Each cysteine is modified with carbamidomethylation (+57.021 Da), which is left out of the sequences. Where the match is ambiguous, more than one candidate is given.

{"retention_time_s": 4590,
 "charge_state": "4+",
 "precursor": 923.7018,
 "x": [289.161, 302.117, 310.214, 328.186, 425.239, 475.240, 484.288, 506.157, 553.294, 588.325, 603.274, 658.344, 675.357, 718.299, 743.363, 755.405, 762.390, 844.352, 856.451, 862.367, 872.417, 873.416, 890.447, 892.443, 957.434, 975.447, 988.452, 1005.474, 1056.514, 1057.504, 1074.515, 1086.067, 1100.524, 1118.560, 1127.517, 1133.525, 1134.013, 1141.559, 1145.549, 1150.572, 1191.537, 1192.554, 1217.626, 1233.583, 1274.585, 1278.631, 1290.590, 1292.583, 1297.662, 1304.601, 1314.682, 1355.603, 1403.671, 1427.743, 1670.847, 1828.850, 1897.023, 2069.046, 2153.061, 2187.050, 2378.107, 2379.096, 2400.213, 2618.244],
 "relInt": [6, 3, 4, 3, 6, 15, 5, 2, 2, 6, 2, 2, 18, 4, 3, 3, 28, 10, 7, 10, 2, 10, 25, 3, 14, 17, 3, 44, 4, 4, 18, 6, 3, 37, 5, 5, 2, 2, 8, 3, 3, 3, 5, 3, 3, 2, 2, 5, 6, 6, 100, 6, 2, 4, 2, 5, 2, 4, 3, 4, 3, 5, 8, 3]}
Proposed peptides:
#1 VLDM[Oxidation]QDGSIVAM[Oxidation]TETGDVKQNLPVIDQSSLWNR - 99%
Formula: C156H255N43O56S2; Precursor mass error: -2.4 ppm; Matched intensity: 82%; Bond coverage: 20 of 32; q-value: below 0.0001; Source protein: Translation elongation factor IF5A C-terminal domain-containing protein (SMACR_01601, A0A8S8ZZ67); Protein positions: 108-140; Taxon: Sordaria macrospora; Stretches of unproven order: V1-D3, M4-Q5, G7-S8, T13-D17, V18-N21, N32-R33
Matched peaks: {"1314.682": "y11", "1005.474": "y8", "1118.560": "y9", "762.390": "y6", "890.447": "y7", "1074.515": "b10", "675.357": "y5", "975.447": "b9", "475.240": "y3", "957.434": "b9-H2O", "862.367": "b8", "873.416": "y7-NH3", "844.352": "b8-H2O", "2400.213": "y21", "1145.549": "b11", "425.239": "int. PVID", "289.161": "y2", "588.325": "y4", "1297.662": "y11-NH3", "1217.626": "y10", "484.288": "int. KQNL", "2379.096": "b22 isotope", "1292.583": "b12", "718.299": "b6", "310.214": "int. LPV", "1056.514": "b10-H2O", "1427.743": "y12", "988.452": "y8-NH3", "2378.107": "b22", "328.186": "b3", "1274.585": "b12-H2O", "603.274": "b5", "1897.023": "y16", "506.157": "int. DM[Oxidation]QD", "1278.631": "b24-H2O^2+", "1141.559": "y20-NH3^2+", "553.294": "int. PVIDQ"}

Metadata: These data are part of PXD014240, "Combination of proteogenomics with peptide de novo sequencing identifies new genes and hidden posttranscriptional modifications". Organism: Sordaria macrospora. Sample details: strain: R19027 (wild type); genotype: wild type; genome: PRJNA391581; material: mycelium; time: 7 days; medium: BMM liquid medium; method: trypsin digestion, pH 8. Digestion was done with trypsin.